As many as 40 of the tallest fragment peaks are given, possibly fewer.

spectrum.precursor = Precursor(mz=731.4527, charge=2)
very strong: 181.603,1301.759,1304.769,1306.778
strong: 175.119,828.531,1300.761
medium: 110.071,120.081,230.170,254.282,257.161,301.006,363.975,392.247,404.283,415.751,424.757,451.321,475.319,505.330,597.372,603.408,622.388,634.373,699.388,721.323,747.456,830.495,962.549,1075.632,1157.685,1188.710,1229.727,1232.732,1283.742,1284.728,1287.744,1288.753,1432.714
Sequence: [+304.2071]-SIELTNLLVR (prob. 99%)
Molecular formula: C59[13C]7H117N15[15N]2O19
Error: +1.5 ppm
Intensity explained: 22%
Taxon: Mus musculus
Specificity: one end was not made by the enzyme
Order taken from the database: T5-N6
Interpreted peaks: 175.119 (y1), 257.161 (y2-NH3), 392.247 (b1), 505.330 (b2), 597.372 (y5-NH3), 634.373 (b3), 747.456 (b4), 828.531 (y7), 830.495 (b5-H2O), 962.549 (b6), 1075.632 (b7), 1188.710 (b8)

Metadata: Sample source (organism): Mus musculus. Proteins were proteolysed with trypsin. The fragmentation method was HCD, and the measurements were made on Orbitrap Eclipse.